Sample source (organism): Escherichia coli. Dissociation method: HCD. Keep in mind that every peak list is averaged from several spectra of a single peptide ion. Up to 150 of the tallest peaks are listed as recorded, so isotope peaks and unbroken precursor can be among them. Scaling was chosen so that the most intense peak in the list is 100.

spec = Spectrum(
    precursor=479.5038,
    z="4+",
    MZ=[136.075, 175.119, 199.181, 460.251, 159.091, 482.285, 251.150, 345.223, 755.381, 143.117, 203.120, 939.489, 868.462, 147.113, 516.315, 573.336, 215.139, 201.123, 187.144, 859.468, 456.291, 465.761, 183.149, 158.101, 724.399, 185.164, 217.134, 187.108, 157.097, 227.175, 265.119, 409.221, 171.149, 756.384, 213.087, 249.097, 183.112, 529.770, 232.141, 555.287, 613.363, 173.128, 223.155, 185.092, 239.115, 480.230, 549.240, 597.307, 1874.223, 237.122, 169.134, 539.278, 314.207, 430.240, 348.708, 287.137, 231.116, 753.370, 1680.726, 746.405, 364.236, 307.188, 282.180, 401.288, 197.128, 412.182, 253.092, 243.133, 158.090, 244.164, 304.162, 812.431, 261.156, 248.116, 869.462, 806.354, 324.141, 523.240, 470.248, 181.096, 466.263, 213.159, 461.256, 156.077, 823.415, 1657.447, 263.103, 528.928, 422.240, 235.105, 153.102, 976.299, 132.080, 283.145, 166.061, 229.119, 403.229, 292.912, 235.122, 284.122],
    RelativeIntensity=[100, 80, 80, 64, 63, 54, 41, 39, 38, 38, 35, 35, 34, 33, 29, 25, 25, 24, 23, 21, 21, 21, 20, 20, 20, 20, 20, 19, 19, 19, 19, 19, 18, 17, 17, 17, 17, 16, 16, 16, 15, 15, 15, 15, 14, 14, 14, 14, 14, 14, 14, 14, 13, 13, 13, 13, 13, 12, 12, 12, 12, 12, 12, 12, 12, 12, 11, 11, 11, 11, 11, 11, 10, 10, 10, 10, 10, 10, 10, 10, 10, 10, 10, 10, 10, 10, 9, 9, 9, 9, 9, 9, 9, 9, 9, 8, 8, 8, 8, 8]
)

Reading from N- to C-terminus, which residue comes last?
Residue: arginine (R).

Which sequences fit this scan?
  LLSPNAQHWLGTDHLGR | almost certain, 99%

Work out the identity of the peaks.
- 175.119: y1
- 232.141: y2
- 345.223: y3
- 482.285: y4
- 597.307: y5
- 755.381: y7
- 868.462: y8
- 227.175: b2
- 314.207: b3
- 724.399: b7
- 158.090: y1-NH3
- 199.181: a2
- 523.240: internal AQHW
- 159.091: Imm-W
- 756.384: y7 13C
- 869.462: y8 13C

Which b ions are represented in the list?
b2, b3 and b7.

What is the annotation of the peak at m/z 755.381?
The peak at m/z 755.381 is assigned to y7, which represents the last 7 residues (GTDHLGR), charge 1+.